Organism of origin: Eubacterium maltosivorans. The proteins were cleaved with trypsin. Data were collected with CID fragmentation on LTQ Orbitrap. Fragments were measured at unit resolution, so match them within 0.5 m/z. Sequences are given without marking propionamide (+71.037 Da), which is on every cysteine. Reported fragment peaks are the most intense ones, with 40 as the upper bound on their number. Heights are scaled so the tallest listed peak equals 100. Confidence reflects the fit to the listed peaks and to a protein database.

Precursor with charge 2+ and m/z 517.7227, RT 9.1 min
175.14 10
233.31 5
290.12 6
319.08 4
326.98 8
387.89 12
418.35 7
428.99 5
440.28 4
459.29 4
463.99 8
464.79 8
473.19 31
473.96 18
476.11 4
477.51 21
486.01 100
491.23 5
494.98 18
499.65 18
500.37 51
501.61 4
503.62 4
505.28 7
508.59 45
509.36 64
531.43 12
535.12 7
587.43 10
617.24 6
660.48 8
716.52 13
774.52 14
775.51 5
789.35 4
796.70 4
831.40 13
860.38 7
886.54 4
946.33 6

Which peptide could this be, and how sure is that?
1. DRDLSEDNA	99%

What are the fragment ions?
319.08 [y(3) +DNA] | 500.37 [b(4)] | 587.43 [b(5) +S] | 716.52 [b(6) +E] | 831.40 [b(7) +D] | 473.19 [b(8)²⁺ +N] | 508.59 [prec-H2O²⁺]

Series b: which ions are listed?
b4, b5, b6, b7 and b8.